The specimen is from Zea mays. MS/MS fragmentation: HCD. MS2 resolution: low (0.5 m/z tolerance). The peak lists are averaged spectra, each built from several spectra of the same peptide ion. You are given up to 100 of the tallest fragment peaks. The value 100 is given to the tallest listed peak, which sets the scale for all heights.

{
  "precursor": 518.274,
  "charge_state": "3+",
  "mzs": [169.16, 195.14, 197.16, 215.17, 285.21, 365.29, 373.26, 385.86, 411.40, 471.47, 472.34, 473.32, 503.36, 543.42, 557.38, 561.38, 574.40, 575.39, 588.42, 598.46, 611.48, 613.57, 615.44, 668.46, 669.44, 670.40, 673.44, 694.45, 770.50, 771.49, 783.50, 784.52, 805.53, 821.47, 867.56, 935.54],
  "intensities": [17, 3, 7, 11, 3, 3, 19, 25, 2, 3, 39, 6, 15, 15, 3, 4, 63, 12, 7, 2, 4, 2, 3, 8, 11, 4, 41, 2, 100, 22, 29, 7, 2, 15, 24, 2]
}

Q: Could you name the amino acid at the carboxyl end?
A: Arginine, i.e. R.

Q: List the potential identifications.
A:
#1 RSEVVDPPVANVDR: 0.99

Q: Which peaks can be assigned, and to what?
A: 770.50 y7, 574.40 y5, 673.44 y6, 472.34 b4, 783.50 b7, 385.86 y7^2+, 867.56 y8, 771.49 y7 isotope, 373.26 b3, 543.42 a5, 503.36 y4, 575.39 y5 isotope, 669.44 b6-17, 668.46 b6-18, 784.52 b7 isotope, 473.32 b4 isotope, 670.40 b6-17 isotope, 557.38 y5-17, 195.14 y3^2+

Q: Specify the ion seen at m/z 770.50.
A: The signal at m/z 770.50 corresponds to y7, namely the last 7 residues (PVANVDR), charge 1+.